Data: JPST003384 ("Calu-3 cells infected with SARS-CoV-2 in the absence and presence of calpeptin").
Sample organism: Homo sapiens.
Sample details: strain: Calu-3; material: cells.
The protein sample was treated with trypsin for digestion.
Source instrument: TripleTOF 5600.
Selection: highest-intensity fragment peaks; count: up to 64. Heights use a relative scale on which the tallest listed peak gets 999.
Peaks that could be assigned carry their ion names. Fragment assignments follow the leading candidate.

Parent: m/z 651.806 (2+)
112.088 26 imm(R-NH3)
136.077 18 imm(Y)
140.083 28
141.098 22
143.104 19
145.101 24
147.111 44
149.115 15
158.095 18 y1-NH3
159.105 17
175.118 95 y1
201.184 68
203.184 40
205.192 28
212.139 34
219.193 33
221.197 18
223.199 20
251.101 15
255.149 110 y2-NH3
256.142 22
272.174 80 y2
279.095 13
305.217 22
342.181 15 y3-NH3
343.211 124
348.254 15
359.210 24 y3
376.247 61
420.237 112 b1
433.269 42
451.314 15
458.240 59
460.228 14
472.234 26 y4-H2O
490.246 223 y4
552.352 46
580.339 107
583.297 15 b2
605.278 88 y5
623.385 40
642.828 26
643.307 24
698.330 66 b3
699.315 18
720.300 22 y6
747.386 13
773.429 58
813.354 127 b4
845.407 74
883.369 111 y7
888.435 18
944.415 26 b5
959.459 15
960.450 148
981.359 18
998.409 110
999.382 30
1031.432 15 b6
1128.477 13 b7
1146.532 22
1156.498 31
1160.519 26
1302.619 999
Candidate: [+304.2054]-DYDDMSPR
Posterior probability: 90%
Calculated mass: 1301.5865 Da | Cleavages seen: 7 of 7 | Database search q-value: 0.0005 | From protein: Heterogeneous nuclear ribonucleoprotein K (HNRNPK, P61978) | Species: Homo sapiens | Measured neutral mass: 1301.597 Da | Order not shown by the fragments: none